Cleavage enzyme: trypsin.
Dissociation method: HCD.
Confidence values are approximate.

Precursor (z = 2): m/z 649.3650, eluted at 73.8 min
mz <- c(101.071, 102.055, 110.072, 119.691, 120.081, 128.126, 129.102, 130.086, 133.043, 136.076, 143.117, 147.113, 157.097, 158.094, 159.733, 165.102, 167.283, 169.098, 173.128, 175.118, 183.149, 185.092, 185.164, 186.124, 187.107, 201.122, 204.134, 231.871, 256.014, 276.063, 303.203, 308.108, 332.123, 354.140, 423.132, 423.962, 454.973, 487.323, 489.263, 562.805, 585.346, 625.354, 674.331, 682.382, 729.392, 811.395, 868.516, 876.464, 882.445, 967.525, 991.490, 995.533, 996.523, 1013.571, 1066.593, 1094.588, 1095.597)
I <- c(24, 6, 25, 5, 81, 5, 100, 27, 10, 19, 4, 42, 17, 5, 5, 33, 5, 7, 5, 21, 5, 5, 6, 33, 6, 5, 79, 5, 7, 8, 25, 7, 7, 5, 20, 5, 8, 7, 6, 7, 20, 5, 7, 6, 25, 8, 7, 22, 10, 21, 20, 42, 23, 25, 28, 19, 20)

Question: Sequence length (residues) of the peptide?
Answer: 13 amino acid residues.

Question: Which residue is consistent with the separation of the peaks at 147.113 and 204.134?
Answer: Gap of 57.021 observed, consistent with residue mass 57.021 for glycine (G).

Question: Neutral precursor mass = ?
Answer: Neutral mass: 1296.715 Da; formula: (m/z − 1.00728) × 2.

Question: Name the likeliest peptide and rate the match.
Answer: GVQPSRADALVGK
Chance of being right: 0.99

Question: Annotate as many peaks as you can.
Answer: {"101.071": "imm(Q)", "129.102": "a2", "130.086": "y1-NH3", "147.113": "y1", "157.097": "b2", "185.092": "internal PS", "186.124": "y2-H2O", "187.107": "y2-NH3", "204.134": "y2", "303.203": "y3", "487.323": "y5", "489.263": "b10-H2O++", "562.805": "y11-NH3++", "811.395": "b8", "882.445": "b9", "967.525": "a10", "995.533": "b10", "1013.571": "y10", "1066.593": "a11", "1094.588": "b11", "1095.597": "b11 iso1"}

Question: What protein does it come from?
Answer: Complement C3 (C3, Q2UVX4, Bos taurus), residues 309 to 321.

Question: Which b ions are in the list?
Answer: b2, b8, b9, b10 and b11.

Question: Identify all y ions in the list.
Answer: y1, y2, y3, y5 and y10.